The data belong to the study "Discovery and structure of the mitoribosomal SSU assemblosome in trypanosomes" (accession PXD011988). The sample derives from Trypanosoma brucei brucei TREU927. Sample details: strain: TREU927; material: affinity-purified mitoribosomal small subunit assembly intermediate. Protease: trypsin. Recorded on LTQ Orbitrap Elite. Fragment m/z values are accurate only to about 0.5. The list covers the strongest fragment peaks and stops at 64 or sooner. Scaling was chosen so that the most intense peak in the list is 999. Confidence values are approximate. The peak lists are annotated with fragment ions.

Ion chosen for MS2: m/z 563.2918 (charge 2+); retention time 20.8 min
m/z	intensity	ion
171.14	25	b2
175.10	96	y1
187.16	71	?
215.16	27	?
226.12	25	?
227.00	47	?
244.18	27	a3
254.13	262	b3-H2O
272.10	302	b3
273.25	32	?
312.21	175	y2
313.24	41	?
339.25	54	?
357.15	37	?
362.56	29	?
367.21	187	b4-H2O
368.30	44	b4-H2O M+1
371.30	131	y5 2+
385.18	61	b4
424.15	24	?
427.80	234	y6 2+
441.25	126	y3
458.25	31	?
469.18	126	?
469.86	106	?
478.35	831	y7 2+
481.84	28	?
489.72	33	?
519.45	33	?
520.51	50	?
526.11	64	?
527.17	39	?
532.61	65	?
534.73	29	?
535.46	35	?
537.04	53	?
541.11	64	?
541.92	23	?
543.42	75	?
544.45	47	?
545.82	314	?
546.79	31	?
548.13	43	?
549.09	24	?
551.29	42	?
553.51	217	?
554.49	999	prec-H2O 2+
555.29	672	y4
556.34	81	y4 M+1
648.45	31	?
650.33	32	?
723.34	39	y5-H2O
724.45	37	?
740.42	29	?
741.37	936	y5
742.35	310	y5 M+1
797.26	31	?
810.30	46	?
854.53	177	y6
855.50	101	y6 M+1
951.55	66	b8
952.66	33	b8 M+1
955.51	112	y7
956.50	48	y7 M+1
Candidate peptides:
  GLTLWNEHR (prob. 99%)
Modifications: none | Monoisotopic mass: 1124.5727 Da | Matched intensity: 74% | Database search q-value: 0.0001 | Protein: Large ribosomal subunit protein uL3m (Tb03.5L5.850, Q580R4) | Residues: 347-355 | Organism: Trypanosoma brucei | Precursor neutral mass: 1124.569 Da | Residues the ladder does not order: G1-L2